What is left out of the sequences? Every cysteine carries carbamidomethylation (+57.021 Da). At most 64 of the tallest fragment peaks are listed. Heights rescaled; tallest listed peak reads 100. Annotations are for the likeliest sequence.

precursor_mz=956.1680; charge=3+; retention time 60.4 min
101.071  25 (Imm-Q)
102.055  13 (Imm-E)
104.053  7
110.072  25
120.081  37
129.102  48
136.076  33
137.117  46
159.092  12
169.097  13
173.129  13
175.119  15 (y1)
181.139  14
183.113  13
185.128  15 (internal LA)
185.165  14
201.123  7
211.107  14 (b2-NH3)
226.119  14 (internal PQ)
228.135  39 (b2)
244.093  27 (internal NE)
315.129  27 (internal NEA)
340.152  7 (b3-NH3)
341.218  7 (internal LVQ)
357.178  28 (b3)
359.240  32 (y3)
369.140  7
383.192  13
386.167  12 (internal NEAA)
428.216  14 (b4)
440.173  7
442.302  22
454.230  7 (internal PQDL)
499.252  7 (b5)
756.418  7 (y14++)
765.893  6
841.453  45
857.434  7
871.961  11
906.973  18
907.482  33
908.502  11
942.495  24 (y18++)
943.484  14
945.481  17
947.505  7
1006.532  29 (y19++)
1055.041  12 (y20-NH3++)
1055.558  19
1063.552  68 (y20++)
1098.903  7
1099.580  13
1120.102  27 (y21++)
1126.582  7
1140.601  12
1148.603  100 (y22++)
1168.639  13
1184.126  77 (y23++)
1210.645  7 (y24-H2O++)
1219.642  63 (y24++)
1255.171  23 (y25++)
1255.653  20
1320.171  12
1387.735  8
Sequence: LNEAAAGLNQAATELVQASRGTPQDLAR with an M+1 precursor
Probability correct: 0.90
Modified residues: none; Intensity explained: 55%; Taxon: Homo sapiens; Residues the ladder does not order: L1-N2, A11-E14, L15-D25, L26-A27

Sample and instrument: The biological material was derived from Homo sapiens. The peptides come from proteins digested with trypsin. Note that fragmentation was by HCD.